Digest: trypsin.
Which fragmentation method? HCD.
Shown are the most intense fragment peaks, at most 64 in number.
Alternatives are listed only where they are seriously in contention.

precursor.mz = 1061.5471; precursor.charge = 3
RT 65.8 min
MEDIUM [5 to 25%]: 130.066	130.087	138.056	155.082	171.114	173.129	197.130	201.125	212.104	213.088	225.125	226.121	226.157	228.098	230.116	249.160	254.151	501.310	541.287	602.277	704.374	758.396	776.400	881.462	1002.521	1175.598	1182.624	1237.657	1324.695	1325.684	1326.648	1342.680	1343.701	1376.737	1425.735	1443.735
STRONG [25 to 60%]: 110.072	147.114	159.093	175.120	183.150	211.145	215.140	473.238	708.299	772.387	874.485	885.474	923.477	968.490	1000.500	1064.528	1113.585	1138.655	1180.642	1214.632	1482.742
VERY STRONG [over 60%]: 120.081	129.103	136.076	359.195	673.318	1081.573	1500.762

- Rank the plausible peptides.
  SWDGPKPISIVGSTGSIGTQTLDIVAENPDK
Confidence: secure

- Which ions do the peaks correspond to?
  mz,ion
147.114,y1 +K
359.195,y3 +PD
473.238,y4 +N
602.277,y5 +E
673.318,y6 +A
772.387,y7 +V
885.474,y8 +I
1000.500,y9 +D
1113.585,y10 +L
1214.632,y11 +T
1342.680,y12 +Q
1443.735,y13 +T
1500.762,y14 +G
881.462,b8
968.490,b9 +S
1081.573,b10 +I
541.287,b10²⁺
1180.642,b11 +V
1237.657,b12 +G
1324.695,b13 +S
1425.735,b14 +T
129.103,y1-H2O
130.087,y1-NH3
704.374,b14-H2O²⁺
776.400,b16-H2O²⁺
155.082,int(GP)
171.114,int(IG)
173.129,int(IS-CO)
183.150,int(PI-CO)
197.130,int(TL-H2O)
201.125,int(IS)
211.145,int(PI)
212.104,int(NP)
213.088,int(PD)
215.140,int(TL)
226.157,int(PK)
230.116,int(TQ)
159.093,imm. W

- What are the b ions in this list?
  b8, b9, b10, b11, b12, b13 and b14.